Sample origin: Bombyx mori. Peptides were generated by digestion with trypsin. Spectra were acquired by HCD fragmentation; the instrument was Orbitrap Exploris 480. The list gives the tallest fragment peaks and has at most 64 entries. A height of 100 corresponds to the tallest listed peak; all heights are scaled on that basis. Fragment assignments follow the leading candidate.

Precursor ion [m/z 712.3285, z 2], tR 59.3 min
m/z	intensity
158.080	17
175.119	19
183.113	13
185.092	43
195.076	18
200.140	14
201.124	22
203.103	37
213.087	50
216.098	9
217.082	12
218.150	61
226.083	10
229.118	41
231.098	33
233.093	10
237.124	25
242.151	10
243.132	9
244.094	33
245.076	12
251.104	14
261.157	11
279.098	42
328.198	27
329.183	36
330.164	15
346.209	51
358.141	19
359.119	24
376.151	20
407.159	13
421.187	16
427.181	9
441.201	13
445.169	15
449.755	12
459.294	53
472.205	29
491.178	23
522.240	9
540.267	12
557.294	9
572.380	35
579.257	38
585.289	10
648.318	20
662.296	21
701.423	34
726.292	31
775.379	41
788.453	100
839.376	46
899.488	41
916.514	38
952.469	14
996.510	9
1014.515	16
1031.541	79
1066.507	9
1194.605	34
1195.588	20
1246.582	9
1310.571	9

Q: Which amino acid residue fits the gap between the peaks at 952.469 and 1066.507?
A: The interval measures 114.038 and matches asparagine (N), residue mass 114.043.

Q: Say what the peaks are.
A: 839.376: y_7; 775.379: y_7-CH4SO; 229.118: b_2; 579.257: y_5; 726.292: y_6; 472.205: b_4; 201.124: a_2; 662.296: y_6-CH4SO; 421.187: y_3; 330.164: a_3; 952.469: y_8; 261.157: y_2; 585.289: b_5; 1246.582: y_11-CH4SO; 557.294: a_5; 1066.507: y_9; 522.240: y_4; 1310.571: y_11

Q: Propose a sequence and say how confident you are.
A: IDENILM[Oxidation]GTC[Carbamidomethyl]NK, good